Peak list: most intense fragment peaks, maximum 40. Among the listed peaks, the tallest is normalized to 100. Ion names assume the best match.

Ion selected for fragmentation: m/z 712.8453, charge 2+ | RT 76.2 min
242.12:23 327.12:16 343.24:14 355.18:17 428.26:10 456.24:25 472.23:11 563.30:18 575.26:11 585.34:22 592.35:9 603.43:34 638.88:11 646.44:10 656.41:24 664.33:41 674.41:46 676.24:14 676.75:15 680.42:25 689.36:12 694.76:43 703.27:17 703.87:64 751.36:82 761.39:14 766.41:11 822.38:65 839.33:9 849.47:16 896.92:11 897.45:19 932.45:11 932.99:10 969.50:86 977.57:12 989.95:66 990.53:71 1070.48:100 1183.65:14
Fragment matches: 242.12: b(3), 355.18: b(4), 428.26: a(5), 456.24: b(5), 563.30: y(5), 585.34: b(6)-H2O, 592.35: y(11) 2+, 603.43: b(6), 656.41: b(7)-H2O, 664.33: y(6), 674.41: b(7), 703.87: prec-H2O 2+, 751.36: y(7), 761.39: b(8), 822.38: y(8), 969.50: y(9), 977.57: b(10), 1070.48: y(10), 1183.65: y(11)
Assignment: GLAITFASTDDDAK - 0.99
Modified residues: none; Molecular formula: C61H97N15O24; Calculated monoisotopic mass: 1423.6831 Da; Mass error: -4.9 ppm; Share of listed intensity explained: 62%; Backbone bonds with an ion: 8 of 13; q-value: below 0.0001

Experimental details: Taxonomy: Prymnesium parvum. Recorded for this sample: strain: 12B1; material: lyophilized cell pellet; extract: tryptic peptides (urea/SDS lysate). Digested with trypsin. Acquisition details: instrument Orbitrap Fusion, fragmentation CID. Fragment tolerance: 0.5 m/z.